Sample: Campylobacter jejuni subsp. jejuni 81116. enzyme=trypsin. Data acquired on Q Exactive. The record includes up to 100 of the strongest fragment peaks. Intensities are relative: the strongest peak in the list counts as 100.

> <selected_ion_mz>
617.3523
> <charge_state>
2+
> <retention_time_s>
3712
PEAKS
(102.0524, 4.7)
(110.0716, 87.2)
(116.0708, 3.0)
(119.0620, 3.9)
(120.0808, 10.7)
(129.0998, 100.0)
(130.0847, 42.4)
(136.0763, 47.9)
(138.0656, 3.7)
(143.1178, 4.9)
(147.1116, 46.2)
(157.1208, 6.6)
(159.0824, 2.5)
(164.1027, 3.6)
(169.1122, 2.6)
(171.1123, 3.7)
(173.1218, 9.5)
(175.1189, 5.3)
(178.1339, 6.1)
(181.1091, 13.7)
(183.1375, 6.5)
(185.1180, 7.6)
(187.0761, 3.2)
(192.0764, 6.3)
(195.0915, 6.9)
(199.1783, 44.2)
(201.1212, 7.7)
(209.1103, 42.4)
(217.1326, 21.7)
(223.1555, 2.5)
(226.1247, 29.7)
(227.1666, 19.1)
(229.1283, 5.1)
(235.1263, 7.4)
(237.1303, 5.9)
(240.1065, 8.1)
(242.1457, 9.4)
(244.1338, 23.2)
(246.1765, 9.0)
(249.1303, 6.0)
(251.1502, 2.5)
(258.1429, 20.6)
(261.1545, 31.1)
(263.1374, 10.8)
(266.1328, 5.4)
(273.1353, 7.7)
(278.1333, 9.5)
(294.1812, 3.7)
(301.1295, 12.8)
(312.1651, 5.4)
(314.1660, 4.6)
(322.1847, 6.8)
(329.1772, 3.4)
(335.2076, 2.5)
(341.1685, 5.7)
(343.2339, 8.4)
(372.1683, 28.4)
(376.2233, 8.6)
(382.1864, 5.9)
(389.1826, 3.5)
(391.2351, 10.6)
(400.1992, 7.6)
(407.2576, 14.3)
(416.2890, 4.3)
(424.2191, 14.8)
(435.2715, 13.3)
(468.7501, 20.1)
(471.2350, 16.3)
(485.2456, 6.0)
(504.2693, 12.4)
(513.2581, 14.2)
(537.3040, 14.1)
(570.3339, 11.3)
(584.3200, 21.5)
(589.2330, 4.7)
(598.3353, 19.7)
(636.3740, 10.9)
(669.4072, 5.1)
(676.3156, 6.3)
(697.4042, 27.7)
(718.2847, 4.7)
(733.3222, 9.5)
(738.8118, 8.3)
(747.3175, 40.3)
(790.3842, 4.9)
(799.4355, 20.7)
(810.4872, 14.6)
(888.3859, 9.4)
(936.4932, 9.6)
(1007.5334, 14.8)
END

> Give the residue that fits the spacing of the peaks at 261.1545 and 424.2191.
Gap of 163.0646 observed, consistent with residue mass 163.0633 for tyrosine (Y).

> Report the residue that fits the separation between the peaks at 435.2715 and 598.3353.
The spacing comes out at 163.0638. That corresponds to tyrosine (Y), residue mass 163.0633.

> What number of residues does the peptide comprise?
10 residues long.

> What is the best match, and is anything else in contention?
LIAHYVLYNK
Posterior probability: 99%
Could also be: n/a

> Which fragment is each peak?
immonium H = 110.0716; y1-NH3 = 130.0847; immonium Y = 136.0763; y1 = 147.1116; a2 = 199.1783; y2 = 261.1545; YV internal = 263.1374; HY-CO internal = 273.1353; HY internal = 301.1295; IAH internal = 322.1847; AHY internal = 372.1683; YVL internal = 376.2233; HYV internal = 400.1992; y3 = 424.2191; b4 = 435.2715; y7^2 = 468.7501; AHYV internal = 471.2350; y8^2 = 504.2693; y4 = 537.3040; b5 = 598.3353; y5 = 636.3740; a6 = 669.4072; b6 = 697.4042; y6 = 799.4355; b7 = 810.4872; y7 = 936.4932; y8 = 1007.5334

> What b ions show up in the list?
b4, b5, b6 and b7.

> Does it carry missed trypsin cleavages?
Missed sites: 0.

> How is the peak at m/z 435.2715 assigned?
The peak at m/z 435.2715 is the ion b4, which here means the first 4 residues (LIAH), charge 1+.

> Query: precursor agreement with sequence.
The m/z should be 617.3531 in theory, so the error is -1.4 ppm.